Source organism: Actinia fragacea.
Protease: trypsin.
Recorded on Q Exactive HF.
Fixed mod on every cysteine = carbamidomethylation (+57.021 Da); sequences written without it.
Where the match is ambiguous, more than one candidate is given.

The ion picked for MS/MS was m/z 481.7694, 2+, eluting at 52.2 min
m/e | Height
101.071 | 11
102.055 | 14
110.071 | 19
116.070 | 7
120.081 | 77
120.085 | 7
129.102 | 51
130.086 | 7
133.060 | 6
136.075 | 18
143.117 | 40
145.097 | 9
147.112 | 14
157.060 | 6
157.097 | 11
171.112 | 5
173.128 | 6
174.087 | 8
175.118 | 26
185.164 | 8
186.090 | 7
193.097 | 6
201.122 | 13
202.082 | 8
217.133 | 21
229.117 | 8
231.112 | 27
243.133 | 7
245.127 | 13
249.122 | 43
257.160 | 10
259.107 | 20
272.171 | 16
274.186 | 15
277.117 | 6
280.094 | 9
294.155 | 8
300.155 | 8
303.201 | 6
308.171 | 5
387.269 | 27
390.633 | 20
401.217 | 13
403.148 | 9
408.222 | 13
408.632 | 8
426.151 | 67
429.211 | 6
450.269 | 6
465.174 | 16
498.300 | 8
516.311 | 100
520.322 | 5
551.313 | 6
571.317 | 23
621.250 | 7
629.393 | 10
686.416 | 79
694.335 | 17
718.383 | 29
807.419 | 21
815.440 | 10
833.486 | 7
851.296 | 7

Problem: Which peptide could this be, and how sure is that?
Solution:
  EFGIELVR | 99%

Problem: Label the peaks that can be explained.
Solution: 102.055 a1; 120.081 immonium F; 143.117 int. GI-CO; 171.112 int. GI; 175.118 y1; 243.133 int. IE; 249.122 a2; 257.160 y2-NH3; 259.107 b2-H2O; 274.186 y2; 277.117 b2; 300.155 int. GIE; 387.269 y3; 429.211 b4-H2O; 498.300 y4-H2O; 516.311 y4; 629.393 y5; 686.416 y6; 833.486 y7

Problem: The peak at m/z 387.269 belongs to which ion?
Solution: m/z 387.269: y3, the last 3 residues (LVR), charge 1+.

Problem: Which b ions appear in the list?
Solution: b2.